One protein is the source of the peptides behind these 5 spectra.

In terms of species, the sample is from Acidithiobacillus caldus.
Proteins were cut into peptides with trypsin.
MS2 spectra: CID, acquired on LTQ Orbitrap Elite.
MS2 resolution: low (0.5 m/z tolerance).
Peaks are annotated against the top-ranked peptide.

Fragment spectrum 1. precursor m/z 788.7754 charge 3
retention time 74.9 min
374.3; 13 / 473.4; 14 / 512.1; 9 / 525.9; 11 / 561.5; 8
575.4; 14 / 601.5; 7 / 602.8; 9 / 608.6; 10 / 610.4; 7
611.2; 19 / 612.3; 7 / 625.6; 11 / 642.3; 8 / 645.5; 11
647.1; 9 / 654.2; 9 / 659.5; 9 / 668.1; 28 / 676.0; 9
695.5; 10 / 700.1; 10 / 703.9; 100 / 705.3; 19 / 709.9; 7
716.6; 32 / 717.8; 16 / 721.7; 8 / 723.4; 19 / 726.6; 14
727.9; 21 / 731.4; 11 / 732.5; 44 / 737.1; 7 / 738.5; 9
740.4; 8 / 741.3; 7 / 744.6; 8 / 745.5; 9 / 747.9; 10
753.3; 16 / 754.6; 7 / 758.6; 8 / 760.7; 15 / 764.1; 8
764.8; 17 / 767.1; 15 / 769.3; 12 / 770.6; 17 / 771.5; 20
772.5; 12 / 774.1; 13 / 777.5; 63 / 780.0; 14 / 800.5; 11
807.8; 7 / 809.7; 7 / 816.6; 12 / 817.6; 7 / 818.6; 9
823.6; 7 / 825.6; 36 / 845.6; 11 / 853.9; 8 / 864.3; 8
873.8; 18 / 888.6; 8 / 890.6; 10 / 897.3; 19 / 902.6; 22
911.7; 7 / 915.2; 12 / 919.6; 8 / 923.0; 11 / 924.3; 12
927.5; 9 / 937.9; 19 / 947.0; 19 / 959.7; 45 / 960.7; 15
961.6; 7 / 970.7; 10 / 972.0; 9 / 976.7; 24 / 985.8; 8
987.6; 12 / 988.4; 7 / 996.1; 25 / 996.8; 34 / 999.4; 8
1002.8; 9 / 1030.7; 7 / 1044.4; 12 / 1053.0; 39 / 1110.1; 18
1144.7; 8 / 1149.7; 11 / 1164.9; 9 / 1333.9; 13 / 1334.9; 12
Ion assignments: 374.3 y3+ +LNK, 473.4 y4+ +V, 659.5 y6+ +SV, 716.6 y7+ +G, 845.6 y8+ +E, 902.6 y9+ +G, 959.7 y10+ +G, 1030.7 y11+ +A, 1144.7 y12+ +N, 608.6 y13++ +A, 809.7 b7+, 525.9 b9++ +QI, 1149.7 b10+ +V, 575.4 b10++, 611.2 b11++ +A, 668.1 b12++ +N, 760.7 b15++ +AGG, 853.9 b17++ +EG, 897.3 b18++ +S, 996.1 b20++ +VV, 1053.0 b21++ +L, 919.6 b8-H2O+, 717.8 y7+ M+1, 960.7 y10+ M+1
Assignment: AIEEPLRQIVANAGGEGSVVLNK, probability 0.90

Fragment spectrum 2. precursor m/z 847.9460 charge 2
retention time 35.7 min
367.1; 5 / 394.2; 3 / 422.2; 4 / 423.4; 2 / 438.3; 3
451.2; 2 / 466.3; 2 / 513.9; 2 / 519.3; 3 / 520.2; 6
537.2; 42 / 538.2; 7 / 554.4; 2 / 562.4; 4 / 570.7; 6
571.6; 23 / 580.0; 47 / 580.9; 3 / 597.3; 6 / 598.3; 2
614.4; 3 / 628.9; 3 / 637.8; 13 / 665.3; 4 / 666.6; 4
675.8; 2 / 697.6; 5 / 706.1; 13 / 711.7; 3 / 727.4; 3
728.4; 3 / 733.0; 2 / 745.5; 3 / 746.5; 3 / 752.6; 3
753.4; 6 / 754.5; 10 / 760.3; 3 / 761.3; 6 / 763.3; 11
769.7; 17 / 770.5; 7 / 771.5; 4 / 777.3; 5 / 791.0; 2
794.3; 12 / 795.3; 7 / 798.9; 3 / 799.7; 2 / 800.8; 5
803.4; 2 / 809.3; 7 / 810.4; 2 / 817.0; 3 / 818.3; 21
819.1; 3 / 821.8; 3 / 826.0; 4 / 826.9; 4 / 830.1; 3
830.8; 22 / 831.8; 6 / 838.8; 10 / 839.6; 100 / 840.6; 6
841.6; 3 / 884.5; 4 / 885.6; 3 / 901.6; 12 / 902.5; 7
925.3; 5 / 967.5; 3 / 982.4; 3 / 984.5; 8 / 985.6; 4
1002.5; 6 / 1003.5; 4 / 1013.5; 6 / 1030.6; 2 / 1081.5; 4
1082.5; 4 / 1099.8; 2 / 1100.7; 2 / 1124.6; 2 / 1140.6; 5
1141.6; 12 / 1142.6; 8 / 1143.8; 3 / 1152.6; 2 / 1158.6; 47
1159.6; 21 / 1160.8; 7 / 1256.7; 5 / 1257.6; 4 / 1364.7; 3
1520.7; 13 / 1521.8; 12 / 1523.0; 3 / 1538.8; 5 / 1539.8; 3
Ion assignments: 614.4 y5+, 901.6 y8+ +MGV, 1030.6 y9+ +E, 1158.6 y10+ +Q, 580.0 y10++, 637.8 y11++ +D, 706.1 y12++ +H, 763.3 y13++ +N, 422.2 b4+, 537.2 b5+ +D, 665.3 b6+ +Q, 794.3 b7+ +E, 925.3 b8+ +M, 982.4 b9+ +G, 1081.5 b10+ +V, 1364.7 b13+ +AIV, 1520.7 b14+ +R, 597.3 y5-NH3+, 753.4 y7-NH3+, 884.5 y8-NH3+, 1013.5 y9-NH3+, 1140.6 y10-H2O+, 1141.6 y10-NH3+, 1256.7 y11-NH3+, 519.3 b5-H2O+, 520.2 b5-NH3+, 777.3 b7-NH3+, 394.2 a4+, 838.8 precursor-H2O++, 538.2 b5+ M+1, 598.3 y5-NH3+ M+1, 795.3 b7+ M+1, 885.6 y8-NH3+ M+1, 902.5 y8+ M+1, 1142.6 y10-NH3+ M+1, 1159.6 y10+ M+1, 1257.6 y11-NH3+ M+1, 1521.8 b14+ M+1
Assignment: VANHDQEMGVAIVRR, probability 0.99

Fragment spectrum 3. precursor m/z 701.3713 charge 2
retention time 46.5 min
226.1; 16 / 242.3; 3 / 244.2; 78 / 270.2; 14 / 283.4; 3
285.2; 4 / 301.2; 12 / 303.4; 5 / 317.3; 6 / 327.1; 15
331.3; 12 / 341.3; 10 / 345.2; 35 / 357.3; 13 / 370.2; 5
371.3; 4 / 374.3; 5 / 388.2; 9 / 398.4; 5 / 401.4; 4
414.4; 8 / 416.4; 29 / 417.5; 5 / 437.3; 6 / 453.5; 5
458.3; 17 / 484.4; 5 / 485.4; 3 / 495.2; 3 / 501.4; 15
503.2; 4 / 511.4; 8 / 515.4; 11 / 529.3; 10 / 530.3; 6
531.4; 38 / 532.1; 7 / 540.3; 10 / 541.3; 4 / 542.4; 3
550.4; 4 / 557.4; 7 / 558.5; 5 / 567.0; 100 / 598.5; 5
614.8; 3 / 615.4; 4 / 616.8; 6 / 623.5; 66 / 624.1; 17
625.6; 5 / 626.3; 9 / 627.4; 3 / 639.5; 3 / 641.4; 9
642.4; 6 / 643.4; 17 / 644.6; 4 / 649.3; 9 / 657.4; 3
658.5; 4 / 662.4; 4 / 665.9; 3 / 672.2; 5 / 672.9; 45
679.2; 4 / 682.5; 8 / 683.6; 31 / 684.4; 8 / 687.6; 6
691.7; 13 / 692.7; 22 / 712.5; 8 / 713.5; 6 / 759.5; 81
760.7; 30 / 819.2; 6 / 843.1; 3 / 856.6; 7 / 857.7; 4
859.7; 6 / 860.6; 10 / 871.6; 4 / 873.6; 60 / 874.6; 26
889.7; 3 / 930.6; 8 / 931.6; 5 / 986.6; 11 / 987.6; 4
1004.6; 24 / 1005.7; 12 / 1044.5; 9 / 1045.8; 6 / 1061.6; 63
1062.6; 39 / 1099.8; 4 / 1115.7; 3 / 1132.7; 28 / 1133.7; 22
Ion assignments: 303.4 y2+ +KR, 416.4 y3+ +L, 531.4 y4+ +D, 662.4 y5+ +M, 759.5 y6+ +P, 873.6 y7+ +N, 437.3 y7++, 1004.6 y8+ +M, 1061.6 y9+ +G, 1132.7 y10+ +A, 567.0 y10++, 623.5 y11++ +I, 672.9 y12++ +V, 270.2 b3+ +GVI, 341.3 b4+ +A, 529.3 b6+ +GM, 643.4 b7+ +N, 871.6 b9+ +PM, 986.6 b10+ +D, 856.6 y7-NH3+, 1044.5 y9-NH3+, 1115.7 y10-NH3+, 511.4 b6-H2O+, 626.3 b7-NH3+, 242.3 a3+, 501.4 a6+, 615.4 a7+, 712.5 a8+, 692.7 precursor-H2O++, 417.5 y3+ M+1, 627.4 b7-NH3+ M+1, 644.6 b7+ M+1, 760.7 y6+ M+1, 857.7 y7-NH3+ M+1, 874.6 y7+ M+1, 1005.7 y8+ M+1, 1062.6 y9+ M+1, 1133.7 y10+ M+1
Assignment: GVIAGMNPMDLKR, probability 0.99

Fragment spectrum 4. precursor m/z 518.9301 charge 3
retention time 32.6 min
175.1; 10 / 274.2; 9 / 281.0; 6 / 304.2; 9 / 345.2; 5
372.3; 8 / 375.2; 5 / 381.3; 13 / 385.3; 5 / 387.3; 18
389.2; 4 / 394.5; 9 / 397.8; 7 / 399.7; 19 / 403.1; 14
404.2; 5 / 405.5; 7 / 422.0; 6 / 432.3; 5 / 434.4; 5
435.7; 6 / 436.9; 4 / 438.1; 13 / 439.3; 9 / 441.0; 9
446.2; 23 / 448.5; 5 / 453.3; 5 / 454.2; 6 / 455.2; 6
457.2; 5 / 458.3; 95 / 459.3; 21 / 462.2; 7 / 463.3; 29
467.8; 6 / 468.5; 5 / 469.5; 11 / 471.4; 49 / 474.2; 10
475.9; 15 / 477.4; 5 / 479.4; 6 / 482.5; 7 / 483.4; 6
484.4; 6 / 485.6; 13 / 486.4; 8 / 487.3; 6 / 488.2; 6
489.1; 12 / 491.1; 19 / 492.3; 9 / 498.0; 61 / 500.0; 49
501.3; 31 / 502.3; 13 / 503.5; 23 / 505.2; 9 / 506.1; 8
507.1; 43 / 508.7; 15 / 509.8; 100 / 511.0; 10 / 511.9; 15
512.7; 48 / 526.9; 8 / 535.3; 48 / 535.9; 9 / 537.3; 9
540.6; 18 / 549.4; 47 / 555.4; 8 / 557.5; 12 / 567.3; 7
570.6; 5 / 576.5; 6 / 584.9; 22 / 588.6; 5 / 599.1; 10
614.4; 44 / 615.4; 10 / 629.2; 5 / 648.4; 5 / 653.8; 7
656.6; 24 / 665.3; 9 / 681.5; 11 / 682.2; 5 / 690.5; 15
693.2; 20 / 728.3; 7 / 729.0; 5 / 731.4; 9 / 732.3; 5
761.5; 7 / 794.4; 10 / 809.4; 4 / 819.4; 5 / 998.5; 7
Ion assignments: 175.1 y1+ +R, 274.2 y2+ +V, 387.3 y3+ +I, 458.3 y4+ +A, 557.5 y5+ +V, 614.4 y6+ +G, 761.5 y7+ +M(+15.99), 381.3 y7++, 446.2 y8++ +E, 509.8 y9++ +Q, 567.3 y10++ +D, 693.2 y12++ +NH, 728.3 y13++ +A, 537.3 b5+, 665.3 b6+ +Q, 794.4 b7+ +E, 397.8 b7++, 471.4 b8++ +M(+15.99), 998.5 b9+ +G, 500.0 b9++, 549.4 b10++ +V, 584.9 b11++ +A, 459.3 y4+ M+1, 615.4 y6+ M+1
Assignment: VANHDQEM(+15.99)GVAIVR, probability 0.99

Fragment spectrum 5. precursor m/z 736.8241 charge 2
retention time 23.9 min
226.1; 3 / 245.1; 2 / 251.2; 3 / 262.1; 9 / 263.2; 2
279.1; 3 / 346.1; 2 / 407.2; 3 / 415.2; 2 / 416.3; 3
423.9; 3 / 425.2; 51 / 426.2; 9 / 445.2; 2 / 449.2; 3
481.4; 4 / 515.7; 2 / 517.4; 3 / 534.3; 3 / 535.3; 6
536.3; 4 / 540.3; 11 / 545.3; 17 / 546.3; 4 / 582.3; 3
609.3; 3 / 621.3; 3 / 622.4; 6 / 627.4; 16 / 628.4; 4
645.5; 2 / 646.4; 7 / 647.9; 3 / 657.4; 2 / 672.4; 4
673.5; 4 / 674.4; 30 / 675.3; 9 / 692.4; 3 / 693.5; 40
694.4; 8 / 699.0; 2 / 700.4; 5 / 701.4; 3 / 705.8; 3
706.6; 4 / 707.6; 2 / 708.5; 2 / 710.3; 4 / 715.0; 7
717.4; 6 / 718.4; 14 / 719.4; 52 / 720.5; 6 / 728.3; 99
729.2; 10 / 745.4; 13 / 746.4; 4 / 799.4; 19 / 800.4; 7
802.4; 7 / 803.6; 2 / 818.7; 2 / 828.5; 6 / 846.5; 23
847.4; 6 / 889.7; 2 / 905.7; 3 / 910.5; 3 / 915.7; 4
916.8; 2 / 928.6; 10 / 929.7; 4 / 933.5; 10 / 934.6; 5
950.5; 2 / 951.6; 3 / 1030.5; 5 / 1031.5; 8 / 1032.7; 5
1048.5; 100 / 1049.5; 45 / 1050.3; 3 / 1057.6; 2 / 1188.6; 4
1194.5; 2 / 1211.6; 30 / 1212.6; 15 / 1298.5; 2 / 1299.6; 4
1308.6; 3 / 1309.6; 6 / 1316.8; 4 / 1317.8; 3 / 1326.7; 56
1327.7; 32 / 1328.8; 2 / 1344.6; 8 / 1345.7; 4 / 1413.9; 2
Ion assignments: 262.1 y2+ +DK, 425.2 y3+ +Y, 540.3 y4+ +D, 627.4 y5+ +S, 799.4 y7+ +AT, 928.6 y8+ +E, 1188.6 y10+ +ME, 416.3 b3+ +RQM, 545.3 b4+ +E, 674.4 b5+ +E, 745.4 b6+ +A, 846.5 b7+ +T, 933.5 b8+ +S, 1048.5 b9+ +D, 1211.6 b10+ +Y, 1326.7 b11+ +D, 407.2 y3-H2O+, 609.3 y5-H2O+, 710.3 y6-H2O+, 910.5 y8-H2O+, 1299.6 y11-NH3+, 657.4 b5-NH3+, 828.5 b7-H2O+, 1030.5 b9-H2O+, 1031.5 b9-NH3+, 1194.5 b10-NH3+, 1308.6 b11-H2O+, 1309.6 b11-NH3+, 646.4 a5+, 717.4 a6+, 426.2 y3+ M+1, 546.3 b4+ M+1, 628.4 y5+ M+1, 675.3 b5+ M+1, 746.4 b6+ M+1, 800.4 y7+ M+1, 847.4 b7+ M+1, 929.7 y8+ M+1, 934.6 b8+ M+1, 1049.5 b9+ M+1, 1212.6 b10+ M+1, 1327.7 b11+ M+1
Assignment: RQMEEATSDYDK, probability 0.99

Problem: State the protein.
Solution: Chaperonin GroEL (groEL, A0A1E7YW66).

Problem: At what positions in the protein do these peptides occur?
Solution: GVIAGMNPMDLKR (106-118), RQMEEATSDYDK (351-362), VANHDQEMGVAIVR (431-444), VANHDQEMGVAIVRR (431-445), AIEEPLRQIVANAGGEGSVVLNK (446-468).

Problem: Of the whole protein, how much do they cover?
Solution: The sequence coverage is 63 of 549 residues, equal to 11%.